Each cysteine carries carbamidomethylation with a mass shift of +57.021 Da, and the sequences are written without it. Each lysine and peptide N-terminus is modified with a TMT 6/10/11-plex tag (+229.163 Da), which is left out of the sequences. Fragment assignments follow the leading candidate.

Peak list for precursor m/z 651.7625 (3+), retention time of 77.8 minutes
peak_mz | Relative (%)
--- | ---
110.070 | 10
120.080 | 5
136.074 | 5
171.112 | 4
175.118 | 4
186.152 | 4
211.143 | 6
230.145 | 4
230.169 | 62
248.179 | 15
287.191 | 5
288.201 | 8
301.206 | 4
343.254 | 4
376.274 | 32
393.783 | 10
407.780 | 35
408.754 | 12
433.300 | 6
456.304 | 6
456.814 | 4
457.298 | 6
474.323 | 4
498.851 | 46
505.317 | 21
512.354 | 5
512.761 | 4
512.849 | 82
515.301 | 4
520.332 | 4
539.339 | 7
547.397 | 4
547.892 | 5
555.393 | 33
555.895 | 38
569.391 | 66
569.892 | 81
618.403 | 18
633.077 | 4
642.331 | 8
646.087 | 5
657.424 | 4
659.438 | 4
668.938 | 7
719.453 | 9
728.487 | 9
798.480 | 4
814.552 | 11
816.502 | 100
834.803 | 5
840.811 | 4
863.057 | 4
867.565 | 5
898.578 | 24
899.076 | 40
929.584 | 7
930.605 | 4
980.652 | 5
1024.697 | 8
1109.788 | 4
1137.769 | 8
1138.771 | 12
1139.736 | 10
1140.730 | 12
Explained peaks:
y1 +K: 376.27
y2 +E: 505.32
y3 +L: 618.40
y4 +T: 719.45
y5 +P: 816.50
y5²⁺: 408.75
y6 +I: 929.58
y8 +PL: 1139.74
b1 +G: 287.19
b3 +GL: 457.30
b4 +K: 814.55
b4²⁺: 407.78
b5²⁺ +P: 456.30
b6 +L: 1024.70
b6²⁺: 512.85
b7 +I: 1137.77
b7²⁺: 569.39
y5-H2O: 798.48
b9-H2O²⁺: 659.44
precursor-NH3³⁺: 646.09
internal-GL: 171.11
internal-PL: 211.14
intact tag: 230.17
b7²⁺+i: 569.89
y8+i: 1140.73
Peptide: GGLKPLIPTLEK
Conf.: very high
Alternatives: none in contention
Molecular formula: C83[13C]12H164N17[15N]3O22 | Mass error: +0.7 ppm | Intensity explained: 62% | Backbone bonds with an ion: 10 of 11 | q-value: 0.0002 | Protein match: Pumilio homolog 3 (Pum3, Q8BKS9) | Residues: 619-630 | Species: Mus musculus | Neutral mass: 1952.266 Da | Order taken from the database: G2-L3

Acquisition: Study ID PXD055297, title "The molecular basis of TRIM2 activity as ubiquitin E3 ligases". Organisms in this study: Homo sapiens and Mus musculus. Recorded for this sample: method: TMT isobaric labelling, high pH reversed-phase fractionation, nanoLC-MS/MS DDA; fraction: fraction 7. Proteins were proteolysed with trypsin. Fragmented by HCD.